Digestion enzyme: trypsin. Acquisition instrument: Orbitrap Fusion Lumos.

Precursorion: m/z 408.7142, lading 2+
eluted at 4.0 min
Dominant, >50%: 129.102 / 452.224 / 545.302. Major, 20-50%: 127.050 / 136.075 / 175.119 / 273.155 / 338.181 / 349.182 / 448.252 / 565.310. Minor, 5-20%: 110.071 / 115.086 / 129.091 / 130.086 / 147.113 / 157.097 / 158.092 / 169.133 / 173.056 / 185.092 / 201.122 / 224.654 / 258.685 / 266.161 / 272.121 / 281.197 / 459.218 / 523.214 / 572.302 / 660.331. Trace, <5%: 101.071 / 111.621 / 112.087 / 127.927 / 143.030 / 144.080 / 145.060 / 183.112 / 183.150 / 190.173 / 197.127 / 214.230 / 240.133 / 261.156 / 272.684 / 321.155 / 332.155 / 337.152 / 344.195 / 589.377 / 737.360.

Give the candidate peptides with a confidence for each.
GVDPVSSR
ID confidence: confident, 99%
Alternatives: none in contention

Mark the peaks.
175.119 [y1]; 349.182 [y3]; 448.252 [y4]; 545.302 [y5]; 273.155 [y5++]; 660.331 [y6]; 157.097 [b2]; 272.121 [b3]; 158.092 [y1-NH3]; 332.155 [y3-NH3]; 129.102 [a2]; 169.133 [internal PV-CO]; 197.127 [internal PV]; 112.087 [Imm-R-NH3]